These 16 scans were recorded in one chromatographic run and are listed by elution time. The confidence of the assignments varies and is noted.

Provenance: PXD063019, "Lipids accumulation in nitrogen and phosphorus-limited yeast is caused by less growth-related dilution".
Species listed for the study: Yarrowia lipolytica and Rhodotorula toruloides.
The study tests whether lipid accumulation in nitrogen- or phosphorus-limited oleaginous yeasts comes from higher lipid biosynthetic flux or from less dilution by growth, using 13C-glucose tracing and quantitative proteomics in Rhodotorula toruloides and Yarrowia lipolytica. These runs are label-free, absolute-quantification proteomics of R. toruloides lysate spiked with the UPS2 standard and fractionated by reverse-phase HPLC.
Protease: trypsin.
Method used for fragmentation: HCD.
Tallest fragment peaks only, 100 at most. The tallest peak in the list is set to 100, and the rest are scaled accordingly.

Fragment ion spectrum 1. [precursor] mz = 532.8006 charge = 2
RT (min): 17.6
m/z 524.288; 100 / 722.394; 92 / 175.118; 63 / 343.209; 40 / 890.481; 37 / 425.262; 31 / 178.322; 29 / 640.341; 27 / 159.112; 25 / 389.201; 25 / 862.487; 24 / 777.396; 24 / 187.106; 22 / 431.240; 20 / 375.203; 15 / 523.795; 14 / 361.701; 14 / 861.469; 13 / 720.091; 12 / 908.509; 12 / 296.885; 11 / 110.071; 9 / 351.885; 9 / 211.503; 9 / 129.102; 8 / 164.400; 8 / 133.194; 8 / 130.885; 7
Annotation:
mz,ion
175.118,y1
425.262,y3
722.394,y6
361.701,y6(2+)
187.106,b2
343.209,b3
640.341,b6
777.396,b7
389.201,b7(2+)
890.481,b8
861.469,y7-NH3
431.240,y7-NH3(2+)
159.112,a2
862.487,a8
523.795,precursor-H2O(2+)
524.288,precursor-NH3(2+)
110.071,H immonium
Suggested sequence: SVRPAEHIR (0.95)
Elemental formula: C45H77N17O13; Monoisotopic mass: 1063.5887 Da; Cleavages seen: 5 of 8; Peptide ends: one end was not made by the enzyme

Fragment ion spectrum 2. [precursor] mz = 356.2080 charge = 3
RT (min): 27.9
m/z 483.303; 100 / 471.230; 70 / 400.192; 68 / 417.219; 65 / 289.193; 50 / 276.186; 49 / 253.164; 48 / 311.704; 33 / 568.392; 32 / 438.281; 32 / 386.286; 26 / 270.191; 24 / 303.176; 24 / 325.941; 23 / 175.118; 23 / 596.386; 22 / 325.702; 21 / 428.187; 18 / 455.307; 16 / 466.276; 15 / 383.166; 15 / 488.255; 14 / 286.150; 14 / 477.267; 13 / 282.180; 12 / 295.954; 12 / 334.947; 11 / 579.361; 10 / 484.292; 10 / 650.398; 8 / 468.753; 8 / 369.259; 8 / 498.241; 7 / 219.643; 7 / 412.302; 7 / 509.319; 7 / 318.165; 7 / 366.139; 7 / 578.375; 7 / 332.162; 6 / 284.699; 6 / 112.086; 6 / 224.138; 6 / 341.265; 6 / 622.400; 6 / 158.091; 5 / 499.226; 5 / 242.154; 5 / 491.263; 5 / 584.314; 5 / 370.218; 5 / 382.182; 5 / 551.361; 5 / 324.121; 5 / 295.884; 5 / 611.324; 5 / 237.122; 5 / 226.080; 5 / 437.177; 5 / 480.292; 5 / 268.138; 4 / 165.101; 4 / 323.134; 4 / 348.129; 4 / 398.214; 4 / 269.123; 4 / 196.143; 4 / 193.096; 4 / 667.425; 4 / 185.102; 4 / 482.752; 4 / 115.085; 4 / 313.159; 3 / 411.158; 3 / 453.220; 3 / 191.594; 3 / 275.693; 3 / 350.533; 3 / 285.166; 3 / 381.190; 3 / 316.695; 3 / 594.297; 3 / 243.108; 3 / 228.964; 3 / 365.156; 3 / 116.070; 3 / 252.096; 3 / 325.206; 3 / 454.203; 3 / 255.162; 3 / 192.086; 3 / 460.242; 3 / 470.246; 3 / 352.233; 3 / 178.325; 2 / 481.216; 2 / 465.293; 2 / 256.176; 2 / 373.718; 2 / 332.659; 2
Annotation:
mz,ion
175.118,y1
303.176,y2
400.192,y3
471.230,y4
584.314,y5
477.267,y8(2+)
270.191,b2
369.259,b3
483.303,b4
242.154,b4(2+)
596.386,b5
667.425,b6
158.091,y1-NH3
285.166,y2-H2O
286.150,y2-NH3
382.182,y3-H2O
383.166,y3-NH3
192.086,y3-NH3(2+)
453.220,y4-H2O
454.203,y4-NH3
468.753,y8-NH3(2+)
253.164,b2-NH3
352.233,b3-NH3
465.293,b4-H2O
466.276,b4-NH3
578.375,b5-H2O
579.361,b5-NH3
650.398,b6-NH3
325.206,b6-H2O(2+)
325.702,b6-NH3(2+)
373.718,b7-H2O(2+)
341.265,a3
455.307,a4
568.392,a5
350.533,precursor-NH3(3+)
226.080,int. N[Ammonia-loss]Q
256.176,int. RV
370.218,int. RVN
112.086,R-NH3 immonium
Suggested sequence: IRVNIAN[Ammonia-loss]QR (0.65) / IRVNIANQ[Ammonia-loss]R (0.10)

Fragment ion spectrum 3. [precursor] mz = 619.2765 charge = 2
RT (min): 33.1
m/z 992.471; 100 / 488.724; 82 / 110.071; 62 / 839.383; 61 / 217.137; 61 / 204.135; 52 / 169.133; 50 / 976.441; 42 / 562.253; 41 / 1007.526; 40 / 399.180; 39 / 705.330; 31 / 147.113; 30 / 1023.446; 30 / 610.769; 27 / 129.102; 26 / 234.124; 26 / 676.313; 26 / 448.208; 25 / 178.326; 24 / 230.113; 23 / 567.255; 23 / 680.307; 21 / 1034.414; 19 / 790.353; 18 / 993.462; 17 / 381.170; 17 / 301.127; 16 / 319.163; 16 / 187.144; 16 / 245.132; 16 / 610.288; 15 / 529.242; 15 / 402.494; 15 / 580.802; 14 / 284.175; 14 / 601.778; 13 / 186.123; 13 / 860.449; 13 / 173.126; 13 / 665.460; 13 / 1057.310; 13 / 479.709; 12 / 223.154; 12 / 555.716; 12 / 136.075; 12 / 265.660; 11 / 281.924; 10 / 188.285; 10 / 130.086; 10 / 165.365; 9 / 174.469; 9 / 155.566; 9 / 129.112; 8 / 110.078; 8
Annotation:
mz,ion
147.113,y1
204.135,y2
319.163,y3
448.208,y4
676.313,y6
839.383,y7
976.441,y8
488.724,y8(2+)
562.253,y9(2+)
399.180,b3
790.353,b6
1034.414,b8
129.102,y1-H2O
130.086,y1-NH3
186.123,y2-H2O
479.709,y8-H2O(2+)
381.170,b3-H2O
234.124,a2
610.769,precursor-NH3(2+)
529.242,int. HYID
110.071,H immonium
136.075,Y immonium
Suggested sequence: NFHYIDEN[Deamidated]GK (0.99)
Elemental formula: C55H76N14O19; Monoisotopic mass: 1236.5411 Da; Cleavages seen: 8 of 9

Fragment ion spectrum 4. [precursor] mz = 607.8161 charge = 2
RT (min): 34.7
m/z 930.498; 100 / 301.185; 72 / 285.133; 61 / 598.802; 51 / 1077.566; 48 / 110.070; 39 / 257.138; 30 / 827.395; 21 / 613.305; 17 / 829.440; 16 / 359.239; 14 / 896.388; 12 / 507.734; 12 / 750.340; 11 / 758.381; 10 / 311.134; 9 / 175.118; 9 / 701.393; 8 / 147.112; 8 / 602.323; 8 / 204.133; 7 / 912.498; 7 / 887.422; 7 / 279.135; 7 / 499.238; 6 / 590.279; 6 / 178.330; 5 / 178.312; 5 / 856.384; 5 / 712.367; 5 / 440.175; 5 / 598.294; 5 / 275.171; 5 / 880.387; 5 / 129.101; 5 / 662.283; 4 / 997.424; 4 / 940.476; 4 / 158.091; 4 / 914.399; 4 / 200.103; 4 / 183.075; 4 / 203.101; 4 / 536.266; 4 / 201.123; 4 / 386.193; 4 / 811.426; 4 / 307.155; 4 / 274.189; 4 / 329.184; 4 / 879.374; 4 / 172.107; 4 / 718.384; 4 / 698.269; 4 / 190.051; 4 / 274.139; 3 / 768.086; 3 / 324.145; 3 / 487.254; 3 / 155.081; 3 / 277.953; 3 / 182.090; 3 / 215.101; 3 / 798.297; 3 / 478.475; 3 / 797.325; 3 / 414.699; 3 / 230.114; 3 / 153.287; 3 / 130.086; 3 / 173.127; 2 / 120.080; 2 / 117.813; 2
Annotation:
mz,ion
175.118,y1
359.239,y3
602.323,y5
701.393,y6
829.440,y7
930.498,y8
1077.566,y9
285.133,b2
613.305,b5
307.155,b5(2+)
856.384,b7
158.091,y1-NH3
811.426,y7-H2O
912.498,y8-H2O
257.138,a2
598.802,precursor-H2O(2+)
230.114,int. TQ
110.070,H immonium
120.080,F immonium
Suggested sequence: HFTQVQDAIR (0.99)
Elemental formula: C53H83N17O16; Monoisotopic mass: 1213.6204 Da; Cleavages seen: 7 of 9; Organism: Rhodotorula toruloides; Peptide ends: one end was not made by the enzyme

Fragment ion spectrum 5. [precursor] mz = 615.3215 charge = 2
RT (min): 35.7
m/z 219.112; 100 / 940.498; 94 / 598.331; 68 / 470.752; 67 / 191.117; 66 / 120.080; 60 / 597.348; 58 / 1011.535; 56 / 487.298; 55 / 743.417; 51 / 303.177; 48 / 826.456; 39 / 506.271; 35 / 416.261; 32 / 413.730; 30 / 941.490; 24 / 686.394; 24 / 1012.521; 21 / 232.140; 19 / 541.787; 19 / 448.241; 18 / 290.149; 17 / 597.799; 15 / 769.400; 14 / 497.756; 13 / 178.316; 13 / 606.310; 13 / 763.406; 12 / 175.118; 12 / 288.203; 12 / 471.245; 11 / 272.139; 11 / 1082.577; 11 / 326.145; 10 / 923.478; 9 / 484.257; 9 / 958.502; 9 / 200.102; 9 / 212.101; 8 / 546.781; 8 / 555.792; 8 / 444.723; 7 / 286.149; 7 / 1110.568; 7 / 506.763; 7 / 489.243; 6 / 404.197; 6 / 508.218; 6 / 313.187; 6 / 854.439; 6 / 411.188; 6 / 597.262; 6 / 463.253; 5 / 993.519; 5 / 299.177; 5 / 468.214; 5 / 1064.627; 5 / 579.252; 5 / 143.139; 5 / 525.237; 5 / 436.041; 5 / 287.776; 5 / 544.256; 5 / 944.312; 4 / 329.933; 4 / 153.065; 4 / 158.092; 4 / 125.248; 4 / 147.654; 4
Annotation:
mz,ion
175.118,y1
232.140,y2
303.177,y3
416.261,y4
487.298,y5
686.394,y7
743.417,y8
826.456,y9
413.730,y9(2+)
940.498,y10
470.752,y10(2+)
1011.535,y11
506.271,y11(2+)
1082.577,y12
541.787,y12(2+)
219.112,b2
290.149,b3
404.197,b4
544.256,b6
158.092,y1-NH3
286.149,y3-NH3
598.331,y6-NH3
923.478,y10-NH3
993.519,y11-H2O
497.756,y11-NH3(2+)
272.139,b3-H2O
191.117,a2
606.310,precursor-H2O(2+)
200.102,int. AQ
212.101,int. T[Dehydrated]GA
313.187,int. QAI
326.145,int. ANT[Dehydrated]G
120.080,F immonium
Suggested sequence: FAANT[Dehydrated]GAQAIAGR (0.90)
Elemental formula: C53H84N18O16; Monoisotopic mass: 1228.6313 Da; Cleavages seen: 11 of 12; Organism: Rhodotorula toruloides

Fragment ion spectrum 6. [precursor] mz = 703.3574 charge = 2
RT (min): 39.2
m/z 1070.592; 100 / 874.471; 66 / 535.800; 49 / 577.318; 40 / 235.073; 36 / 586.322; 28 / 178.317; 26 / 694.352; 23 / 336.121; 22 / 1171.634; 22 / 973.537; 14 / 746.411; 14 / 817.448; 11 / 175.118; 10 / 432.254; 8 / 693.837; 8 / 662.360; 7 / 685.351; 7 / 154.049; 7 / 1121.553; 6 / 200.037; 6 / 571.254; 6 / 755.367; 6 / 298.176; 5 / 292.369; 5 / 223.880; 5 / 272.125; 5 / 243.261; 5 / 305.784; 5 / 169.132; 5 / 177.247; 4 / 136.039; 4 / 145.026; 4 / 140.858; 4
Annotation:
mz,ion
175.118,y1
432.254,y4
746.411,y7
817.448,y8
874.471,y9
973.537,y10
1070.592,y11
535.800,y11(2+)
1171.634,y12
586.322,y12(2+)
235.073,b2
336.121,b3
577.318,y12-H2O(2+)
272.125,b3-CH4SO
571.254,b6-H2O
694.352,precursor-H2O(2+)
298.176,int. TPV
Suggested sequence: SM[Oxidation]TPVGATNVGSIR (0.99)
Elemental formula: C57H100N18O21S; Monoisotopic mass: 1404.7031 Da; Cleavages seen: 8 of 13; Peptide ends: one end was not made by the enzyme

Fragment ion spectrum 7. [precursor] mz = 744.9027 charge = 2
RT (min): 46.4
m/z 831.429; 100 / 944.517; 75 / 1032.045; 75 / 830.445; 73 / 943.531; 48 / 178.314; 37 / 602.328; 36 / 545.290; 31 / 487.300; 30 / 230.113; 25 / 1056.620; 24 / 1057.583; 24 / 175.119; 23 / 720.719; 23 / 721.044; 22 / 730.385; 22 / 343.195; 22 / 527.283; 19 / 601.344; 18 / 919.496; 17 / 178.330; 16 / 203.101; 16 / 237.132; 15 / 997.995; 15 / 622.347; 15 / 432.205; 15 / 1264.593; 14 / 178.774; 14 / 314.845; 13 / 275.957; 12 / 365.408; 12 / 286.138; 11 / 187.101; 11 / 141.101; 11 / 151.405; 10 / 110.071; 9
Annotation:
mz,ion
175.119,y1
487.300,y5
602.328,y6
730.385,y7
831.429,y8
944.517,y9
1057.583,y10
203.101,b2
432.205,b4
545.290,b5
286.138,b3-H2O
527.283,b5-H2O
230.113,int. TQ
343.195,int. TQL
Suggested sequence: TTTQLITQN[Deamidated]GGVVR (0.90) / TTTQLITQ[Deamidated]NGGVVR (0.05)
Elemental formula: C62H109N19O23; Monoisotopic mass: 1487.7944 Da; Cleavages seen: 8 of 13

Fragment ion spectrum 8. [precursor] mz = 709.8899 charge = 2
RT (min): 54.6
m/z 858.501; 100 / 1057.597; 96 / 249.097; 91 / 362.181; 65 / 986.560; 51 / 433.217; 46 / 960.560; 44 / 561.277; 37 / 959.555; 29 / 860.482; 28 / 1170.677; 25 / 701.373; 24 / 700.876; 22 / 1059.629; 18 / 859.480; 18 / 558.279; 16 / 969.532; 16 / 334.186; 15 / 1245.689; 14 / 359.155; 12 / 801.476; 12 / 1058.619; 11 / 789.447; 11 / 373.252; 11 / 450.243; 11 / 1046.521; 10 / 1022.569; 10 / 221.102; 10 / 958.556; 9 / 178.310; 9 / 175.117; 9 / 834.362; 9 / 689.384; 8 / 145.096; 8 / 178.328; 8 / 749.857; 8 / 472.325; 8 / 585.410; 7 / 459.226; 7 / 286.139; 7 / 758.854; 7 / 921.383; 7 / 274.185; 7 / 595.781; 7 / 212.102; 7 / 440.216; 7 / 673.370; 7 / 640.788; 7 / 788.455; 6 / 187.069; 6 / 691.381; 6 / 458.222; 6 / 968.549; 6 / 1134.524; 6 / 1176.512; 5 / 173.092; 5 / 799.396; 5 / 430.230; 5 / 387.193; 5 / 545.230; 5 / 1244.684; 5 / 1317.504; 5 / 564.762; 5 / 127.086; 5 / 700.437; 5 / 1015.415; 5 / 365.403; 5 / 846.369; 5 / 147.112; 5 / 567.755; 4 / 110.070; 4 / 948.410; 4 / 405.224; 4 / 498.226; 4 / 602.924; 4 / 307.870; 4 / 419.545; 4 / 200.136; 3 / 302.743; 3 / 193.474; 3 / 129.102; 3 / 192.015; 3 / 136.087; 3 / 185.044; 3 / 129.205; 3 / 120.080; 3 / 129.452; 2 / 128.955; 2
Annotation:
mz,ion
175.117,y1
274.185,y2
373.252,y3
472.325,y4
585.410,y5
700.437,y6
801.476,y7
858.501,y8
986.560,y9
1057.597,y10
1170.677,y11
249.097,b2
362.181,b3
433.217,b4
561.277,b5
834.362,b8
1046.521,b10
1244.684,b12
968.549,y9-H2O
969.532,y9-NH3
221.102,a2
334.186,a3
405.224,a4
700.876,precursor-H2O(2+)
701.373,precursor-NH3(2+)
450.243,int. HIAQ
110.070,H immonium
Suggested sequence: [Glu->pyro-Glu]-EHIAQGTDIVVVR (0.75)

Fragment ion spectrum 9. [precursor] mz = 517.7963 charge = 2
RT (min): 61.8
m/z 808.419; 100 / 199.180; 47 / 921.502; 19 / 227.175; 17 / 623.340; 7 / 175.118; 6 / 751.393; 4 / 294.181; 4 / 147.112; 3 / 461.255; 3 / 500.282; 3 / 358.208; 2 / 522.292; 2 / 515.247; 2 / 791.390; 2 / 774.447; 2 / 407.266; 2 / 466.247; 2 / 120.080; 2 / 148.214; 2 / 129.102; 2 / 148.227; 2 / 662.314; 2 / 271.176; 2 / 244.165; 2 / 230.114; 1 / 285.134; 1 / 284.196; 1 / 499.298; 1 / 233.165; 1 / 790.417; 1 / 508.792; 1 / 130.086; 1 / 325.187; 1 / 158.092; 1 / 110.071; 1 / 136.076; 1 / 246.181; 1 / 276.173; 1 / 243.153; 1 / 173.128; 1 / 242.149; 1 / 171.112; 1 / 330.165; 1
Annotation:
mz,ion
147.112,y1
294.181,y2
407.266,y3
522.292,y4
623.340,y5
751.393,y6
808.419,y7
921.502,y8
461.255,y8(2+)
227.175,b2
284.196,b3
129.102,y1-H2O
130.086,y1-NH3
791.390,y7-NH3
199.180,a2
508.792,precursor-H2O(2+)
171.112,int. LG
230.114,int. QT
330.165,int. TDL
120.080,F immonium
Suggested sequence: LLGQTDLFK (0.99)
Elemental formula: C48H79N11O14; Monoisotopic mass: 1033.5808 Da; Cleavages seen: 8 of 8; Peptide ends: one end was not made by the enzyme

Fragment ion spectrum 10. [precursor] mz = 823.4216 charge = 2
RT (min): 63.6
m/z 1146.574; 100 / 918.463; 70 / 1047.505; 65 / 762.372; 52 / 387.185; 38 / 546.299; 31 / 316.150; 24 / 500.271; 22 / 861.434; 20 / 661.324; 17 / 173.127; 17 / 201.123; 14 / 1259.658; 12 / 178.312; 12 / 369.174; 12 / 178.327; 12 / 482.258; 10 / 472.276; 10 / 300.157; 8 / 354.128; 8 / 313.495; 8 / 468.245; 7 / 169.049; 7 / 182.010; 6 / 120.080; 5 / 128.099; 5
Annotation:
mz,ion
546.299,y5
661.324,y6
762.372,y7
861.434,y8
918.463,y9
1047.505,y10
1146.574,y11
1259.658,y12
201.123,b2
316.150,b3
387.185,b4
500.271,b5
369.174,b4-H2O
482.258,b5-H2O
173.127,a2
472.276,a5
300.157,int. LDA
Suggested sequence: SLDAIVEGVTN[Deamidated]GSQVR (0.99)
Elemental formula: C68H116N20O27; Monoisotopic mass: 1644.8319 Da; Cleavages seen: 10 of 15

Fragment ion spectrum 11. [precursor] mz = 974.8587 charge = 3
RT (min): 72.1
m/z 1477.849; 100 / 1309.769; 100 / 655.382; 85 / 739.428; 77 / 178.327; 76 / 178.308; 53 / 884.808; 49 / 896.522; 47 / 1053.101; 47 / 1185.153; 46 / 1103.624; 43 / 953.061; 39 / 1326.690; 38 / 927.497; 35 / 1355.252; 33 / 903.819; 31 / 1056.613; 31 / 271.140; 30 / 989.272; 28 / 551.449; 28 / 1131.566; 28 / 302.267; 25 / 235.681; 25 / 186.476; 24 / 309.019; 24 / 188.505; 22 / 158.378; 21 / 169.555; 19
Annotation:
mz,ion
1056.613,y9
1309.769,y12
655.382,y12(2+)
1477.849,y14
739.428,y14(2+)
896.522,y17(2+)
953.061,y18(2+)
1053.101,y20(2+)
1103.624,y21(2+)
1185.153,y22(2+)
1355.252,y26(2+)
903.819,y26(3+)
927.497,y27(3+)
271.140,b4
1131.566,b12
Suggested sequence: AAAGPGEYTSILVSQPAPGVSQITLNRPK (0.90)
Elemental formula: C129H212N36O41; Monoisotopic mass: 2921.5611 Da; Cleavages seen: 11 of 28; Organism: Rhodotorula toruloides; Peptide ends: one end was not made by the enzyme

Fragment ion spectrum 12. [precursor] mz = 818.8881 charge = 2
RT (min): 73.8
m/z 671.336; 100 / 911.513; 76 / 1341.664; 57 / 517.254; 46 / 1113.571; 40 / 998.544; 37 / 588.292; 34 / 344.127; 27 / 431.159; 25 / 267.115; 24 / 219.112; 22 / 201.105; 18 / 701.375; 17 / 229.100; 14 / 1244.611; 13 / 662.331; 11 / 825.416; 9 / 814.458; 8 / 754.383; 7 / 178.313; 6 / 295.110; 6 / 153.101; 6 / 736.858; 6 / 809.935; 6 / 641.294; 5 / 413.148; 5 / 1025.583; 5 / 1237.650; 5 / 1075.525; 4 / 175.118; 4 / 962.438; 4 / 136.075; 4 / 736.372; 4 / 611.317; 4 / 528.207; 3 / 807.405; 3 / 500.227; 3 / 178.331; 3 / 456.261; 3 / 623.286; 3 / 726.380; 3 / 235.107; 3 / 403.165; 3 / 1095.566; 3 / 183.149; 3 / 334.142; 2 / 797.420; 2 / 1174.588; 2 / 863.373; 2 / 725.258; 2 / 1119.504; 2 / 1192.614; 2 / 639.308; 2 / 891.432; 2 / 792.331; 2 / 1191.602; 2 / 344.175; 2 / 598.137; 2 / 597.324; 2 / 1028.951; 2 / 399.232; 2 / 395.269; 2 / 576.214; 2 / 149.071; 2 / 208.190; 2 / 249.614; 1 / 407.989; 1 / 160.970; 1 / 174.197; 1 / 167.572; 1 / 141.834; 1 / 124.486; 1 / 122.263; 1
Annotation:
mz,ion
175.118,y1
517.254,y5
588.292,y6
701.375,y7
814.458,y8
911.513,y9
456.261,y9(2+)
998.544,y10
1113.571,y11
1244.611,y12
1341.664,y13
671.336,y13(2+)
736.858,y14(2+)
295.110,b2
725.258,b6
500.227,y5-NH3
1095.566,y11-H2O
662.331,y13-H2O(2+)
267.115,a2
201.105,int. MP-CO
229.100,int. MP
344.127,int. PMD
431.159,int. PMDS
641.294,int. PMDSPL
136.075,Y immonium
Suggested sequence: YMPMDSPLLAPGGMR with an M+1 precursor (0.99)
Elemental formula: C71H114N18O20S3; Monoisotopic mass: 1634.7619 Da; Cleavages seen: 11 of 14

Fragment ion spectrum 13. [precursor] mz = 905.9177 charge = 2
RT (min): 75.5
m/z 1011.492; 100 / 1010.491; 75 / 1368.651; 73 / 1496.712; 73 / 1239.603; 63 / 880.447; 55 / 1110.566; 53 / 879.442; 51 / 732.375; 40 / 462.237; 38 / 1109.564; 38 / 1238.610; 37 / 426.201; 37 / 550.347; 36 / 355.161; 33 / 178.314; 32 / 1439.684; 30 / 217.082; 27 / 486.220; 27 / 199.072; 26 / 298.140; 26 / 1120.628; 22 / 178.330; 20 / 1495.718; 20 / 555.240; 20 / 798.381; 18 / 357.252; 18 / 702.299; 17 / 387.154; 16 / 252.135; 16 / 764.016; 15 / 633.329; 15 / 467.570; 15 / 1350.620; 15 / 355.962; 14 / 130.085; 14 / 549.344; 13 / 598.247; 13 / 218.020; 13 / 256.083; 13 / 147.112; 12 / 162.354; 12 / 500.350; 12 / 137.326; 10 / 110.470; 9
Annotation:
mz,ion
147.112,y1
462.237,y3
732.375,y6
879.442,y7
1010.491,y8
1109.564,y9
1238.610,y10
1495.718,y13
217.082,b2
702.299,b7
130.085,y1-NH3
1350.620,y11-NH3
199.072,b2-H2O
298.140,b3-H2O
355.161,b4-H2O
426.201,b5-H2O
555.240,b6-H2O
387.154,int. GAEE
880.447,y7 iso1
Suggested sequence: ESVGAEEVMFGNVWEK (0.99)
Elemental formula: C80H119N19O27S; Monoisotopic mass: 1809.8244 Da; Cleavages seen: 9 of 15

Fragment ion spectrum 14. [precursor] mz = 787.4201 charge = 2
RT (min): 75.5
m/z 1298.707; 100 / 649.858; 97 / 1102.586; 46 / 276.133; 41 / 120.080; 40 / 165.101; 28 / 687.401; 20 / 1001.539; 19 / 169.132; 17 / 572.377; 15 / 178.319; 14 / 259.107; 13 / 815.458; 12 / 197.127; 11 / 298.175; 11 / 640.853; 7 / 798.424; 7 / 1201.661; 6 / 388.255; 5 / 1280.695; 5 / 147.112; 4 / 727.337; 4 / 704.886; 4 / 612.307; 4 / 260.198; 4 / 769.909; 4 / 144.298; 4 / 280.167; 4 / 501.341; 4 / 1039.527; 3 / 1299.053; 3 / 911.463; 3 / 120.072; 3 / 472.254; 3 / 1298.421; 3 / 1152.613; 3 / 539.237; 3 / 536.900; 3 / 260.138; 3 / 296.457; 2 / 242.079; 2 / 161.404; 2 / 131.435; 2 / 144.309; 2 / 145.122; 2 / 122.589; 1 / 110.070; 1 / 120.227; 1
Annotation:
mz,ion
147.112,y1
260.198,y2
388.255,y4
501.341,y5
572.377,y6
687.401,y7
815.458,y8
1001.539,y9
1102.586,y10
1201.661,y11
1298.707,y12
649.858,y12(2+)
276.133,b2
472.254,b4
798.424,y8-NH3
1280.695,y12-H2O
640.853,y12-H2O(2+)
704.886,y13-H2O(2+)
259.107,b2-NH3
169.132,int. PV-CO
197.127,int. PV
280.167,int. PVT-H2O
298.175,int. PVT
727.337,int. PVTWQN[Deamidated]
120.080,F immonium
Suggested sequence: FQPVTWQN[Deamidated]ALGAIK (0.99)
Elemental formula: C74H112N18O20; Monoisotopic mass: 1572.8300 Da; Cleavages seen: 11 of 13

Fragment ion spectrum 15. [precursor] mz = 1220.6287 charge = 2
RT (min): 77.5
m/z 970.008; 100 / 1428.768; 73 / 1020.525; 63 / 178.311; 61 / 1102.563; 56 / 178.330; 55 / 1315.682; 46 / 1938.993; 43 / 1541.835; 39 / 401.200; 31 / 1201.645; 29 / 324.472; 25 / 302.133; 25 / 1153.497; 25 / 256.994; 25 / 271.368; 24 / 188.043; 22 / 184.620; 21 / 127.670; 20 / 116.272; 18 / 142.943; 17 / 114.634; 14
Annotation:
mz,ion
1102.563,y11
1201.645,y12
1315.682,y13
1428.768,y14
1541.835,y15
1938.993,y19
970.008,y19(2+)
1020.525,y20(2+)
401.200,b4
302.133,int. AET
Suggested sequence: SLAETPDGQILNVNADVATAELAK (0.90)
Elemental formula: C104H174N28O39; Monoisotopic mass: 2439.2493 Da; Cleavages seen: 7 of 23; Peptide ends: one end was not made by the enzyme

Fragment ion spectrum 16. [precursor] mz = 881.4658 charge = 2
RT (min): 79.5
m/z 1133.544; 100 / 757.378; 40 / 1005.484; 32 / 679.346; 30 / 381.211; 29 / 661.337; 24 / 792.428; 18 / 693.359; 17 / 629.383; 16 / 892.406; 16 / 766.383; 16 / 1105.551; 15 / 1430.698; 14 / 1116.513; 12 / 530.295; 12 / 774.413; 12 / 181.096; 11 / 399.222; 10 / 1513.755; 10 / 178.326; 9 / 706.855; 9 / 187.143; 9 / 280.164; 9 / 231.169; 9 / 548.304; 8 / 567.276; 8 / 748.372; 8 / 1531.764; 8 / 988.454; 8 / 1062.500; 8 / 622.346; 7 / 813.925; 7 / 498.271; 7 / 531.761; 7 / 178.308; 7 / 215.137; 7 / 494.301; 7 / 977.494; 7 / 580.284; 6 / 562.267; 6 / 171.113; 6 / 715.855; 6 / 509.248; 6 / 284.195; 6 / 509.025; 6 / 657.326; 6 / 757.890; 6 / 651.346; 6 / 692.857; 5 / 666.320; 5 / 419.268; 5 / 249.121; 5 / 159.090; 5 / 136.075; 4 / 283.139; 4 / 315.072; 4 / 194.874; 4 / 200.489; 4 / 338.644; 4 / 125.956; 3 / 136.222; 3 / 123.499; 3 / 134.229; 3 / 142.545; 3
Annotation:
mz,ion
231.169,y2
629.383,y6
892.406,b8
1005.484,b9
1062.500,b10
531.761,b10(2+)
1133.544,b11
567.276,b11(2+)
666.320,b13(2+)
1430.698,b14
715.855,b14(2+)
1531.764,b15
766.383,b15(2+)
988.454,b9-NH3
1116.513,b11-NH3
657.326,b13-H2O(2+)
706.855,b14-H2O(2+)
1513.755,b15-H2O
757.378,b15-H2O(2+)
813.925,b16-H2O(2+)
977.494,a9
1105.551,a11
171.113,int. IG
187.143,int. TI-CO
215.137,int. TI
399.222,int. PTVT
136.075,Y immonium
159.090,W immonium
Suggested sequence: QRGGSYGWIGAPTVTIV (0.90)
Elemental formula: C80H124N22O23; Monoisotopic mass: 1760.9210 Da; Cleavages seen: 7 of 16; Organism: Rhodotorula toruloides; Peptide ends: one end was not made by the enzyme